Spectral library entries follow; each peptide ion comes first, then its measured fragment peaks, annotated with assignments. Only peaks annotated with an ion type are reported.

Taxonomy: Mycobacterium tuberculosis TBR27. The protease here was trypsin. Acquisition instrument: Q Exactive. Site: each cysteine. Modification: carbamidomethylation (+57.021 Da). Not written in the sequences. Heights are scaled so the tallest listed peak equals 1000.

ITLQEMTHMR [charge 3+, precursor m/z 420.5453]
175.119 = 248 [y1]
187.144 = 1000 [a2]
197.129 = 133 [b2-18]
215.139 = 238 [b2]
222.113 = 69 [y3^2+]
242.150 = 167 [internal LQ]
258.108 = 59 [internal QE]
306.159 = 199 [y2]
443.217 = 188 [y3]
457.701 = 270 [y7-18^2+]
458.197 = 448 [y7-17^2+]
466.707 = 50 [y7^2+]
523.249 = 50 [y8^2+]
544.265 = 318 [y4]
675.306 = 366 [y5]
786.340 = 71 [y6-18]
804.348 = 550 [y6]
915.383 = 207 [y7-17]
932.406 = 385 [y7]
How sure: very strong

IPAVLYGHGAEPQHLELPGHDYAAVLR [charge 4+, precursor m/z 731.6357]
141.102 = 190 [internal PA-28]
169.097 = 556 [internal PA]
175.119 = 160 [y1]
183.149 = 185 [a2]
195.088 = 112 [internal GH]
211.144 = 204 [b2]
268.165 = 637 [internal PAV]
282.181 = 204 [b3]
353.254 = 233 [a4]
381.249 = 322 [b4]
407.164 = 125 [internal PGHD]
458.308 = 151 [y4]
472.750 = 226 [y8^2+]
529.345 = 256 [y5]
549.787 = 493 [y10^2+]
606.325 = 302 [y11^2+]
692.410 = 547 [y6]
703.364 = 182 [y26^4+]
703.615 = 300 [y26^4+ M+1]
703.865 = 352 [y26^4+ M+2]
795.921 = 144 [y14^2+]
807.434 = 496 [y7]
856.938 = 116 [b16^2+]
1001.514 = 170 [y9]
1037.030 = 138 [y19^2+]
1037.529 = 209 [y19^2+ M+1]
1098.568 = 1000 [y10]
1211.653 = 165 [y11]
1340.693 = 177 [y12]
How sure: very strong